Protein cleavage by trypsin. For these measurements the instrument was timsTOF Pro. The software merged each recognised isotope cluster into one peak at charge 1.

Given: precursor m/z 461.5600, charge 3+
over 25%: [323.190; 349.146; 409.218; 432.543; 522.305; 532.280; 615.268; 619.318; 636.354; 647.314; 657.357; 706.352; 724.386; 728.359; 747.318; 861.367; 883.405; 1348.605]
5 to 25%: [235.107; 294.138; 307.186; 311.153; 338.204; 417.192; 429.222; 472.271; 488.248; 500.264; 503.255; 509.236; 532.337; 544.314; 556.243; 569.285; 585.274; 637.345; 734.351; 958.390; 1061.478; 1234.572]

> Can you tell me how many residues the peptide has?
Its length is 11 residues.

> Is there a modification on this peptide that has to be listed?
Yes, the peptide is modified: carbamidomethylation on C5.

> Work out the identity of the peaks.
y3 +SFR	409.218
y4 +L	522.305
y5 +N	636.354
y7 +C(+57.02)S	883.405
b4	500.264
b6 +C(+57.02)S	747.318
b7 +N	861.367
b9 +LS	1061.478
y5-NH3	619.318
y6-NH3	706.352
AY internal	235.107

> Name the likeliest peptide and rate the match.
1. KHAYC(+57.02)SNLSFR: secure

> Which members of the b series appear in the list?
b4, b6, b7 and b9.

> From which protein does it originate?
Cytokine receptor-like factor 1 (CRLF1, O75462), residues 376 to 386.